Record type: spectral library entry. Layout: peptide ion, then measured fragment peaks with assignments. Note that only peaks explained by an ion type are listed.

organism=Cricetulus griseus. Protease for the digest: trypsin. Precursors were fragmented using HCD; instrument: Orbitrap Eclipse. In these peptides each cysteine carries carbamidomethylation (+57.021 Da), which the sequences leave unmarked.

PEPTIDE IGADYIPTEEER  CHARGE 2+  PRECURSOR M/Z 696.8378
136.076 (15) [immonium Y] 171.113 (10) [b2] 175.119 (12) [y1] 242.150 (5) [b3] 244.093 (4) [internal GAD] 350.135 (4) [internal ADY]
357.177 (9) [b4] 407.157 (8) [internal GADY] 492.247 (9) [a5] 520.241 (15) [b5] 605.330 (6) [a6] 633.325 (4) [b6]
760.348 (100) [y6] 873.432 (16) [y7] 1036.496 (9) [y8] 1151.522 (7) [y9] 1222.559 (4) [y10] 1279.582 (9) [y11]
Confidence: confident, 99%

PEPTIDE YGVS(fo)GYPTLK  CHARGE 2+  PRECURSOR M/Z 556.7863
129.102 (30) [y1-18] 130.086 (10) [y1-17] 136.076 (100) [immonium Y] 147.113 (22) [y1] 193.098 (11) [a2] 221.092 (52) [b2]
260.197 (12) [y2] 458.298 (34) [y4] 678.384 (18) [y6] 775.400 (19) [y7-18] 793.411 (72) [y7] 892.479 (28) [y8]
949.501 (58) [y9]
Confidence: fairly confident, 90%

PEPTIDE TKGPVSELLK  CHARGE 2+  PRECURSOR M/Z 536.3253
129.102 (65) [y1-18] 130.086 (5) [y1-17] 147.113 (12) [y1] 155.082 (4) [internal GP] 212.140 (10) [b2-18] 230.150 (29) [b2]
287.172 (4) [b3] 373.282 (3) [y3] 485.801 (14) [y9^2] 527.318 (3) [precursor-18^2] 589.356 (6) [y5] 785.478 (15) [y7]
812.453 (3) [b8] 842.499 (100) [y8] 925.536 (3) [b9]
Confidence: confident, 99%